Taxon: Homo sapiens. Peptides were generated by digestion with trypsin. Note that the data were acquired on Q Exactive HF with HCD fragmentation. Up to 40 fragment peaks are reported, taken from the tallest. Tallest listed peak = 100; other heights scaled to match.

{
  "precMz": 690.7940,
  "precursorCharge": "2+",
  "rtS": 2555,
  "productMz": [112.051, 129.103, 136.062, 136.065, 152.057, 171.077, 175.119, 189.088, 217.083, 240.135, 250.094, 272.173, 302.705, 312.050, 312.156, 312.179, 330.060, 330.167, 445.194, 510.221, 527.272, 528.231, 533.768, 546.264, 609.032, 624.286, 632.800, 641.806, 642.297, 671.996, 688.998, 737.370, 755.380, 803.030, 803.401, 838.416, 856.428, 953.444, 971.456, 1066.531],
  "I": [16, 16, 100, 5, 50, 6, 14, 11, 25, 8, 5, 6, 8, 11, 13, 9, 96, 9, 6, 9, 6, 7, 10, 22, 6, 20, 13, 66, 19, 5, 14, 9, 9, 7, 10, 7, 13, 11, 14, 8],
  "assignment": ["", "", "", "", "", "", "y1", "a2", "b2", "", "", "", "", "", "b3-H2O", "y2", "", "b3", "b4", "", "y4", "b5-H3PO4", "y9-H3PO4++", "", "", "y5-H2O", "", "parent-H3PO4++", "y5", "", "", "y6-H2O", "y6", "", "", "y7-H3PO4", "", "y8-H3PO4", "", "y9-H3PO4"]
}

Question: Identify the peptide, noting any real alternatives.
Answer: SELDT(ph)IDSQHR
P(correct): 98%

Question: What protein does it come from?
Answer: Excitatory amino acid transporter 2 (SLC1A2, P43004), residues 499 to 509.

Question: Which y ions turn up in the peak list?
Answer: y1, y2, y4, y5 and y6.

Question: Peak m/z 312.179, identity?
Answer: The ion y2 gives the peak at m/z 312.179; it corresponds to the last 2 residues (HR), charge 1+.